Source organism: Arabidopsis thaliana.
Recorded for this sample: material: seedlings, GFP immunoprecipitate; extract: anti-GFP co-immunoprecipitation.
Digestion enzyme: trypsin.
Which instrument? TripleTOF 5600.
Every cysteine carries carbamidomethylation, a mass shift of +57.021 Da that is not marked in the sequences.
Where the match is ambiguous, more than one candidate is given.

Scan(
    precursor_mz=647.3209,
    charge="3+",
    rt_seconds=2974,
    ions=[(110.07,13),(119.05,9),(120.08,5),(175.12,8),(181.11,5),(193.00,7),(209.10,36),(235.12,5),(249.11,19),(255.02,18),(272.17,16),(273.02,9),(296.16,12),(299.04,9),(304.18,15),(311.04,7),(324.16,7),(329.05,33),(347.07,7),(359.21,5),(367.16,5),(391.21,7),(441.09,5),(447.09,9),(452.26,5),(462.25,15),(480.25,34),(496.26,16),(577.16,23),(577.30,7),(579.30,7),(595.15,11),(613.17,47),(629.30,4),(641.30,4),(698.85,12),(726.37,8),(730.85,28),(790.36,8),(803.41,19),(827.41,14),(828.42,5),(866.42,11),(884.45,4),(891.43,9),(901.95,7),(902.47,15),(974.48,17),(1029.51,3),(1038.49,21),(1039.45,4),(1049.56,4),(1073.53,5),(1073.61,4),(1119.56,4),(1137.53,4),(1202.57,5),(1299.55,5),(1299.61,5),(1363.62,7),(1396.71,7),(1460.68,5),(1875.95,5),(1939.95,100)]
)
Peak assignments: 175.12 y1 | 272.17 y2 | 359.21 y3 | 496.26 y4 | 790.36 y6 | 891.43 y7 | 1038.49 y8 | 1137.53 y9 | 1363.62 y11 | 1460.68 y12 | 730.85 y12^2 | 866.42 y15^2 | 901.95 y16^2 | 209.10 b2 | 480.25 b5 | 803.41 b8 | 902.47 b9 | 579.30 y5-CH4SO | 726.37 y6-CH4SO | 827.41 y7-CH4SO | 974.48 y8-CH4SO | 1119.56 y9-H2O | 698.85 y12-CH4SO^2 | 304.18 b3-H2O | 391.21 b4-H2O | 462.25 b5-H2O | 884.45 b9-H2O | 181.11 a2 | 1939.95 parent | 110.07 imm(H) | 120.08 imm(F)
Interpretation: HAISAPPEVFTFM[Oxidation]HSPR
Match confidence: 99%
Mods: oxidation on M13
Calculated monoisotopic mass: 1938.9411 Da
Error: -0.1 ppm
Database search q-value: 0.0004
Order not shown by the fragments: I3-A5, P7-E8, F12-M13